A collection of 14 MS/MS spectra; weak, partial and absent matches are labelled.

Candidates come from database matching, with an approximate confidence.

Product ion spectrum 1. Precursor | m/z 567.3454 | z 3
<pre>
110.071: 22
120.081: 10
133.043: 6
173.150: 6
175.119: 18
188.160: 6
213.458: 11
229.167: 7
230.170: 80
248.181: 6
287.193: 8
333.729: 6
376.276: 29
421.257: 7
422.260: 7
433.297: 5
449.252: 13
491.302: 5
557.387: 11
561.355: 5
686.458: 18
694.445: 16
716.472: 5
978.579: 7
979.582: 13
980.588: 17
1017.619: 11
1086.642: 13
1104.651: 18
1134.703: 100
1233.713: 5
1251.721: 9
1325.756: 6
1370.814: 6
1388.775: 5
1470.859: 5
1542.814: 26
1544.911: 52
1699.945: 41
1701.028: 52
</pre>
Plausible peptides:
1) (+229.16)-TSISSFK(+229.16)DK(+229.16) - fairly high, 90%
Elemental formula: C68[13C]12H133N14[15N]3O22
Cleavages seen: 2 of 8
Order not shown by the fragments: T1-K7
Interpreted peaks:
* 376.276 = y1
* 491.302 = y2
* 120.081 = immonium F
* 230.170 = intact tag

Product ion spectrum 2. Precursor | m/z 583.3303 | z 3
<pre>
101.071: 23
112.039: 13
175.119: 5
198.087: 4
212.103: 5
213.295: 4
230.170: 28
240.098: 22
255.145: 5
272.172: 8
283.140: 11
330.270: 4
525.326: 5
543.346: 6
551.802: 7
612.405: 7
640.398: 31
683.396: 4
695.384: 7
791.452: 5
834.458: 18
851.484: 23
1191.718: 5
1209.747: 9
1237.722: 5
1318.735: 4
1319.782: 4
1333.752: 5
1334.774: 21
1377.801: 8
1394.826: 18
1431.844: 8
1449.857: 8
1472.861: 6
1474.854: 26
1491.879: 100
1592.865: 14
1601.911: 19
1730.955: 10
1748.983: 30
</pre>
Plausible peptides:
1) (+42.01)-SQPGQK(+229.16)PAASPRPR - fairly high, 90%
Elemental formula: C72[13C]4H127N24[15N]O22
Cleavages seen: 5 of 13
Order not shown by the fragments: S1-K6, P7-A8, A9-S10, P11-R12
Interpreted peaks:
* 175.119 = y1
* 272.172 = y2
* 525.326 = y4
* 683.396 = y6
* 851.484 = y8
* 255.145 = y2-17
* 834.458 = y8-17
* 1191.718 = y9-17
* 1319.782 = y10-17
* 1472.861 = y12-18
* 1601.911 = y13-17
* 240.098 = b2-18
* 283.140 = internal QPG
* 543.346 = internal GQK(+229.16)
* 640.398 = internal PGQK(+229.16)
* 101.071 = immonium Q
* 230.170 = intact tag

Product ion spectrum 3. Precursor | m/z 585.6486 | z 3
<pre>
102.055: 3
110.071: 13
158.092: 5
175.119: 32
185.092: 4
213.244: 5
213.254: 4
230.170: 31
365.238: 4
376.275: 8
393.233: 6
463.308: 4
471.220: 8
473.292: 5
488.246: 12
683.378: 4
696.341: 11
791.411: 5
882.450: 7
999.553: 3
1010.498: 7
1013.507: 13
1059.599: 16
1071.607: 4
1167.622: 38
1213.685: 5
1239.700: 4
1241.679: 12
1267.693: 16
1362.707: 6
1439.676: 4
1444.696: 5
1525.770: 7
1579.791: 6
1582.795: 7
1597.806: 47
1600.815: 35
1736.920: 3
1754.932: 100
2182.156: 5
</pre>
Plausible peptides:
1) (+229.16)-YTSDK(+229.16)DVPSER - fairly high, 90%
Elemental formula: C70[13C]8H125N17[15N]2O26
Cleavages seen: 4 of 10
Order not shown by the fragments: T2-D4, K5-V7, P8-E10
Interpreted peaks:
* 175.119 = y1
* 488.246 = y4
* 1059.599 = y7
* 1362.707 = y10
* 393.233 = b1
* 696.341 = b4
* 1267.693 = b7
* 158.092 = y1-17
* 471.220 = y4-17
* 365.238 = a1
* 1239.700 = a7
* 1754.932 = precursor
* 102.055 = immonium E
* 230.170 = intact tag

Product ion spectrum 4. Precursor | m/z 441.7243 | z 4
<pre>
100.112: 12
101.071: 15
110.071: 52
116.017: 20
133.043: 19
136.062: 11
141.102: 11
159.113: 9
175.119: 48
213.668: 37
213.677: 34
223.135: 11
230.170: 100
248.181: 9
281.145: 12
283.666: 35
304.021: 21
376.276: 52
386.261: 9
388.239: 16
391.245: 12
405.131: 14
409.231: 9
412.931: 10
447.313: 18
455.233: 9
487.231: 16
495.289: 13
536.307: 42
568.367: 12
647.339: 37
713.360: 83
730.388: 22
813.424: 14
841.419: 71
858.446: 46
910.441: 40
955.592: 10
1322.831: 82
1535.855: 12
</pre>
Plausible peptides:
1) (+229.16)-QHAM(+15.99)QC(+57.02)VQC(+57.02)K(+229.16) - high, 99%
Elemental formula: C66[13C]8H124N20[15N]2O21S3
Cleavages seen: 6 of 9
Order not shown by the fragments: Q1-H2, C6-Q8
Interpreted peaks:
* 376.276 = y1
* 536.307 = y2
* 495.289 = b2
* 283.666 = b3(2+)
* 713.360 = b4
* 841.419 = b5
* 647.339 = y3-17
* 813.424 = a5
* 101.071 = immonium Q
* 110.071 = immonium H
* 133.043 = immonium C(cam)
* 230.170 = intact tag

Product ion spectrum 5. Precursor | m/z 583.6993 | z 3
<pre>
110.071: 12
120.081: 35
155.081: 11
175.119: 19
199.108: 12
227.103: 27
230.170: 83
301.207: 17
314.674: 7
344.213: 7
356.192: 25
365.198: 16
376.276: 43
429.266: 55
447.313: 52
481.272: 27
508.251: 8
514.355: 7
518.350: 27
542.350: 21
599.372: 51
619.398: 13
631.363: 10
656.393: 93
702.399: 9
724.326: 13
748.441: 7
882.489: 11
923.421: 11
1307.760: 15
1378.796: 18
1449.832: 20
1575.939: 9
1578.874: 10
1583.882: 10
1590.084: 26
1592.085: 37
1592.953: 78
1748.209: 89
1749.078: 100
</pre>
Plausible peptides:
1) (+229.16)-ANNLSSLSK(+229.16)K(+229.16) - low, 60%
Interpreted peaks:
* 376.276 = y1
* 301.207 = b1
* 1749.078 = precursor
* 230.170 = intact tag

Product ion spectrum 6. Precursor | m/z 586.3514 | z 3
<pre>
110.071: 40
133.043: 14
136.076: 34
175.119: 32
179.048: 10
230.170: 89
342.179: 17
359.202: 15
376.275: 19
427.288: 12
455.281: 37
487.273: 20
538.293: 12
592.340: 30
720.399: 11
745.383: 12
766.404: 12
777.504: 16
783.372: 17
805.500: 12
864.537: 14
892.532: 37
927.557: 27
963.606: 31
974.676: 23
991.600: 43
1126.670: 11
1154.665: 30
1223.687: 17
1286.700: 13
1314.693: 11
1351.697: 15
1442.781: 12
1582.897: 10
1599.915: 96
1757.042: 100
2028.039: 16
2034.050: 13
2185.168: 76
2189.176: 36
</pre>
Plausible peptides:
1) (+229.16)-SYTSDLQK(+229.16)K(+229.16) - fairly high, 90%
Elemental formula: C70[13C]12H136N15[15N]3O23
Cleavages seen: 2 of 8
Order not shown by the fragments: S1-D5, L6-K8
Interpreted peaks:
* 376.275 = y1
* 974.676 = y4
* 783.372 = b5
* 1757.042 = precursor
* 136.076 = immonium Y
* 230.170 = intact tag

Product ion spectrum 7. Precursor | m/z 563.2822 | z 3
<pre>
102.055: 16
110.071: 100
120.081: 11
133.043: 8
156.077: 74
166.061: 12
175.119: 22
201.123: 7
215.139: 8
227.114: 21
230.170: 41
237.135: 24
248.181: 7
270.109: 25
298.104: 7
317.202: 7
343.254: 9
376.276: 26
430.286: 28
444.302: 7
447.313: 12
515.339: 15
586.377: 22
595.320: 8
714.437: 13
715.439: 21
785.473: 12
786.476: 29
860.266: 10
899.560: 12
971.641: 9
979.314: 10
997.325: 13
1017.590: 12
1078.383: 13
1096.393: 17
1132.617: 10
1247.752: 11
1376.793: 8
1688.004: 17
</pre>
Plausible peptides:
1) (+229.16)-SIPLDEGEDEAQR - fairly high, 90%
Elemental formula: C67[13C]4H115N18[15N]O28
Cleavages seen: 3 of 12
Order not shown by the fragments: P3-Q12
Interpreted peaks:
* 175.119 = y1
* 317.202 = b1
* 430.286 = b2
* 102.055 = immonium E
* 230.170 = intact tag

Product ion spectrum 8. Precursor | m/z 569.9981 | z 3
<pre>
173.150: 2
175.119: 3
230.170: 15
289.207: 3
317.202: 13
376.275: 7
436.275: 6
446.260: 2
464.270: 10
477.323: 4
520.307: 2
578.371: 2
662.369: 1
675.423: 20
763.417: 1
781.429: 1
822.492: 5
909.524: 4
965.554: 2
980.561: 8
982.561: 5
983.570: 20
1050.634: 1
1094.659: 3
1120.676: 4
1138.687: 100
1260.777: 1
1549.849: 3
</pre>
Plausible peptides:
1) (+229.16)-NYK(+229.16)VSPLASDR - fairly high, 90%
Elemental formula: C70[13C]8H128N18[15N]2O22
Cleavages seen: 3 of 10
Order not shown by the fragments: N1-S5, P6-L7, A8-D10
Interpreted peaks:
* 175.119 = y1
* 1050.634 = b5
* 1260.777 = b7
* 230.170 = intact tag

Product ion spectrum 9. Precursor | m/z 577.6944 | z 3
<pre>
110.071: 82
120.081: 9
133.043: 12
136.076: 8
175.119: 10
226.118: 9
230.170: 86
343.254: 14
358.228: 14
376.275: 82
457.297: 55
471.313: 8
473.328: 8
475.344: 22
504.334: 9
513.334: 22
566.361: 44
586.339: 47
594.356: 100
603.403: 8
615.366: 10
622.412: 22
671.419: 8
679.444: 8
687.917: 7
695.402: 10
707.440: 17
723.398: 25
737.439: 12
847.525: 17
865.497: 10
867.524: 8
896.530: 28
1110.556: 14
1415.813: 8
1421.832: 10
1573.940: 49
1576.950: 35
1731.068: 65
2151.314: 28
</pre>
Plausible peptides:
1) (+229.16)-QIGSLRPFVQK(+229.16) - high, 99%
Elemental formula: C74[13C]8H137N19[15N]2O19
Cleavages seen: 7 of 10
Order not shown by the fragments: G3-S4, L5-R6, P7-F8
Interpreted peaks:
* 376.275 = y1
* 504.334 = y2
* 603.403 = y3
* 847.525 = y5
* 358.228 = b1
* 471.313 = b2
* 615.366 = b4
* 867.524 = b6-17
* 1731.068 = precursor
* 120.081 = immonium F
* 230.170 = intact tag

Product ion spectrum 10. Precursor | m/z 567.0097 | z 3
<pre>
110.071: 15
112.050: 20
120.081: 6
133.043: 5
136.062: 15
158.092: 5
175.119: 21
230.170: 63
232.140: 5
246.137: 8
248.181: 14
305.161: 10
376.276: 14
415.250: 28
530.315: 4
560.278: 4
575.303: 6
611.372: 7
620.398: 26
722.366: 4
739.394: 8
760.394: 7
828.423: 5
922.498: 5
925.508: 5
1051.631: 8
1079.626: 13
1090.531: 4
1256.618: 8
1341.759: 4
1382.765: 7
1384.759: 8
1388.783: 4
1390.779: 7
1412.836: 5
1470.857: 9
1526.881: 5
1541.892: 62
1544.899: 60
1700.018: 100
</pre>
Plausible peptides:
1) (+229.16)-GSGSGFK(+229.16)PFK(+229.16) - fairly high, 90%
Elemental formula: C71[13C]12H130N15[15N]3O19
Cleavages seen: 5 of 9
Order not shown by the fragments: S2-G5, P8-F9
Interpreted peaks:
* 376.276 = y1
* 620.398 = y3
* 1412.836 = y9
* 575.303 = b5
* 722.366 = b6
* 1079.626 = b7
* 1051.631 = a7
* 120.081 = immonium F
* 230.170 = intact tag

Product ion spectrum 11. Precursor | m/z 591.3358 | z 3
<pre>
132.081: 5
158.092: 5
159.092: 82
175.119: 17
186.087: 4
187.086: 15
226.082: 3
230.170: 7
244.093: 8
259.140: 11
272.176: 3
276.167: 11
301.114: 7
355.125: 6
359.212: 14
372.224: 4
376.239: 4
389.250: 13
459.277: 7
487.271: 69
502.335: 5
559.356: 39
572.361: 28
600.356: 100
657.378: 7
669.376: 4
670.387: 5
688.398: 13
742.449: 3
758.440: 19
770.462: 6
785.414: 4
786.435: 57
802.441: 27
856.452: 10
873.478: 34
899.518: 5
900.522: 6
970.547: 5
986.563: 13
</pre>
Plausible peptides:
1) (+229.16)-EQLWLANEGLITR - high, 99%
Elemental formula: C77[13C]4H131N20[15N]O23
Cleavages seen: 12 of 12
Order not shown by the fragments: none
Interpreted peaks:
* 175.119 = y1
* 276.167 = y2
* 389.250 = y3
* 502.335 = y4
* 559.356 = y5
* 688.398 = y6
* 802.441 = y7
* 873.478 = y8
* 986.563 = y9
* 359.212 = b1
* 487.271 = b2
* 600.356 = b3
* 786.435 = b4
* 899.518 = b5
* 970.547 = b6
* 158.092 = y1-17
* 259.140 = y2-17
* 372.224 = y3-17
* 670.387 = y6-18
* 785.414 = y7-17
* 856.452 = y8-17
* 459.277 = a2
* 572.361 = a3
* 758.440 = a4
* 186.087 = internal AN
* 226.082 = internal NE-18
* 244.093 = internal NE
* 301.114 = internal NEG
* 159.092 = immonium W
* 230.170 = intact tag

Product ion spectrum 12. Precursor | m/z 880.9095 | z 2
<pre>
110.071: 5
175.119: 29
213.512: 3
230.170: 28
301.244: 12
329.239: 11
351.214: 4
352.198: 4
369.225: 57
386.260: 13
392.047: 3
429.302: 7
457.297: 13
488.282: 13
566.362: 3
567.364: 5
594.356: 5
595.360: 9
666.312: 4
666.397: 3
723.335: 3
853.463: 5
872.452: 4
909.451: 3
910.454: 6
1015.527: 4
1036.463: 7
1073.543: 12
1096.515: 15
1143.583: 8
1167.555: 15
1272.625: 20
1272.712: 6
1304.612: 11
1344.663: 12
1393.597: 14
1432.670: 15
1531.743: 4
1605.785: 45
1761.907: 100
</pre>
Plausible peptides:
1) (+229.16)-FC(+57.02)EGPSEPSGDPPR - fairly high, 90%
Elemental formula: C72[13C]4H114N19[15N]O26S
Cleavages seen: 5 of 13
Order not shown by the fragments: F1-E3, P5-E7, P8-D11
Interpreted peaks:
* 175.119 = y1
* 369.225 = y3
* 666.312 = b3
* 723.335 = b4
* 1036.463 = b7
* 351.214 = y3-18
* 352.198 = y3-17
* 230.170 = intact tag

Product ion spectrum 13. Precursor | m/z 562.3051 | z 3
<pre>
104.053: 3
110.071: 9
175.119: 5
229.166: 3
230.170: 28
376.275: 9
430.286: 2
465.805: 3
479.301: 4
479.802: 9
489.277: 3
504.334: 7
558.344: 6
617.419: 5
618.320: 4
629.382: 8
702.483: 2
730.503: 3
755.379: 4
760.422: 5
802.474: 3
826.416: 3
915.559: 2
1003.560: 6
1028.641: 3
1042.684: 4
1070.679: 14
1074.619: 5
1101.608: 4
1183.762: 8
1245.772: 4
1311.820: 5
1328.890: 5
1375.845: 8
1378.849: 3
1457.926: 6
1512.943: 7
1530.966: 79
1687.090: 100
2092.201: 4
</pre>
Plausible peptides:
1) (+229.16)-SLQAMVAHELSNR - fairly high, 90%
Elemental formula: C68[13C]4H122N21[15N]O22S
Cleavages seen: 9 of 12
Order not shown by the fragments: S1-L2, L10-N12
Interpreted peaks:
* 175.119 = y1
* 489.277 = y4
* 618.320 = y5
* 755.379 = y6
* 826.416 = y7
* 430.286 = b2
* 558.344 = b3
* 629.382 = b4
* 760.422 = b5
* 104.053 = immonium M
* 110.071 = immonium H
* 230.170 = intact tag

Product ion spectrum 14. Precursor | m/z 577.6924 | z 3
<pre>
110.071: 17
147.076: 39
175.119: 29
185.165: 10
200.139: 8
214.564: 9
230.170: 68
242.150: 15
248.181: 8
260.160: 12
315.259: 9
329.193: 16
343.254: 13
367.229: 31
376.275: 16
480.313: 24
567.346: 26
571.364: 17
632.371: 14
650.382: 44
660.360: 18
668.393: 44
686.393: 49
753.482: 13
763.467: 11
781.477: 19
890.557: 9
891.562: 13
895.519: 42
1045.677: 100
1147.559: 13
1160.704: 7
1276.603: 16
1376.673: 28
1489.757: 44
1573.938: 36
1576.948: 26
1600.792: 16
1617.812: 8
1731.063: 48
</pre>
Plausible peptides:
1) (+229.16)-LLDDPSK(+229.16)QK(+229.16) - fairly high, 95%
Elemental formula: C69[13C]12H138N15[15N]3O22
Cleavages seen: 4 of 8
Order not shown by the fragments: L2-D3, P5-Q8
Interpreted peaks:
* 376.275 = y1
* 1045.677 = y5
* 1160.704 = y6
* 343.254 = b1
* 571.364 = b3
* 686.393 = b4
* 315.259 = a1
* 1731.063 = precursor
* 230.170 = intact tag

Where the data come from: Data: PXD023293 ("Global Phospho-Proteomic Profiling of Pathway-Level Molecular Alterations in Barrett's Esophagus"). Sample origin: Homo sapiens. Digestion enzyme: trypsin. Measurements were performed with Q Exactive HF-X as the instrument. The peak lists were processed by MaxQuant, which moves fragments of known charge to their 1+ m/z.